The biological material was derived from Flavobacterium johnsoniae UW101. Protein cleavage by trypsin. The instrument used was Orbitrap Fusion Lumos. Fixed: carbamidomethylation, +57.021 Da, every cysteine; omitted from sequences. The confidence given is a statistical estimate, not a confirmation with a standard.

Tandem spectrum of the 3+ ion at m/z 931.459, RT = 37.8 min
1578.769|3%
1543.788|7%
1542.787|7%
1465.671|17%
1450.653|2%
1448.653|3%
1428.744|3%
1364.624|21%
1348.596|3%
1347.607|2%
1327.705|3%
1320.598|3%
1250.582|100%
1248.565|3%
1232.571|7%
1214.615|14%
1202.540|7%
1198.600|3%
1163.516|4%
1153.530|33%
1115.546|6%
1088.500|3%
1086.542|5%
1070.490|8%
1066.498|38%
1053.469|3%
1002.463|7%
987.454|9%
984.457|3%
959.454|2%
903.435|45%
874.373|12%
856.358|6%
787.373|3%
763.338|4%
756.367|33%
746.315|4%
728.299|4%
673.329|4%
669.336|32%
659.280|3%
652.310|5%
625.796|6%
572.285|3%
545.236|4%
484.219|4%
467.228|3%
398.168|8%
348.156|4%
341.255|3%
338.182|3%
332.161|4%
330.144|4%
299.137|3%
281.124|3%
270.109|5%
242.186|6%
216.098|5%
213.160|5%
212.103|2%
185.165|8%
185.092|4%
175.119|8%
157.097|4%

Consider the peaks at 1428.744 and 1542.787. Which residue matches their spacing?
Observed difference: 114.043. Matching residue: asparagine (N). Residue mass: 114.043.

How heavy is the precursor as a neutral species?
Mass (neutral) 2791.355 Da, computed as (m/z − 1.00728) × 3.

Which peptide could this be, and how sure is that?
VLKPGDQFGGSQITNPSYFSPAYYR 99%

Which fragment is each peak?
int(PS-CO) at 157.10, y1 at 175.12, int(PS) at 185.09, a2 at 185.17, int(NP) at 212.10, b2 at 213.16, int(SQ) at 216.10, int(LK) at 242.19, int(PGD) at 270.11, int(NPS-H2O) at 281.12, int(NPS) at 299.14, int(PSY-H2O) at 330.14, int(FSP) at 332.16, y2 at 338.18, b3 at 341.26, int(PSY) at 348.16, int(SYF) at 398.17, y3-NH3 at 484.22, int(PGDQF) at 545.24, y4 at 572.29, y10++ at 625.80, y5-NH3 at 652.31, y5 at 669.34, y6 at 756.37, y7 at 903.44, y8 at 1066.50, y9 at 1153.53, b12 at 1214.62, y10-H2O at 1232.57, y10 at 1250.58, b13 at 1327.71, y11-NH3 at 1347.61, y11 at 1364.62, b14 at 1428.74, y12-NH3 at 1448.65, y12 at 1465.67, b15 at 1542.79, b15 iso1 at 1543.79, y13 at 1578.77